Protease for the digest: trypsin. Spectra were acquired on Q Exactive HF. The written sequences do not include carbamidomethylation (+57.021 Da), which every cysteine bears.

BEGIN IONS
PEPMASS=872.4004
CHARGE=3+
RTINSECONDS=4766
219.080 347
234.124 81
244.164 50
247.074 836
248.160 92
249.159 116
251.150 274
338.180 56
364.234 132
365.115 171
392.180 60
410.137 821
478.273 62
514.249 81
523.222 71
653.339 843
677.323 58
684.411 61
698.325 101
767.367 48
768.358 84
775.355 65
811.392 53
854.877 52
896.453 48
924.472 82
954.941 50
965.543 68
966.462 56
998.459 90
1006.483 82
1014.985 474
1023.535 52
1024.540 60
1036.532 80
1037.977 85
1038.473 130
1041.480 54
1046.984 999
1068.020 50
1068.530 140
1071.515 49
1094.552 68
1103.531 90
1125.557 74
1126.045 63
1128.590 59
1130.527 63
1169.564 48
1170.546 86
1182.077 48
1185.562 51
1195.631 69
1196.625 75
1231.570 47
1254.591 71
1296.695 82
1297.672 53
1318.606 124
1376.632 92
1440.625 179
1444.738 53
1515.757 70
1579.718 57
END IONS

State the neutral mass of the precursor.
Computed: 2614.179 Da. Method: (m/z − 1.00728) × 3.

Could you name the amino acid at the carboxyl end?
R, that is, arginine.

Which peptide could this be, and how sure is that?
{"DMYIPSSLENFSTSM[+15.9949]KDPAFYR": "high, 99%"}

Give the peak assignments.
a2 at 219.080, b2 at 247.074, y2 at 338.180, b3 at 410.137, PSSLE internal at 514.249, b4 at 523.222, y5 at 653.339, y6 at 768.358, y14^2+ at 854.877, y7 at 896.453, y16^2+ at 954.941, y17-64^2+ at 966.462, y17^2+ at 998.459, y18-64^2+ at 1014.985, y18-18^2+ at 1037.977, y18-17^2+ at 1038.473, y18^2+ at 1046.984, y19^2+ at 1103.531, y9 at 1130.527, y10 at 1231.570, y11 at 1318.606, y13 at 1579.718
Another precursor seems to contribute: IHINPGM[+15.9949]FTAAFTTAVIYREDTK, charge 3, m/z 871.44; its peaks: y2 at 248.160, b2 at 251.150, b3 at 364.234, b4 at 478.273, y6 at 811.392, y7 at 924.472, y10 at 1195.631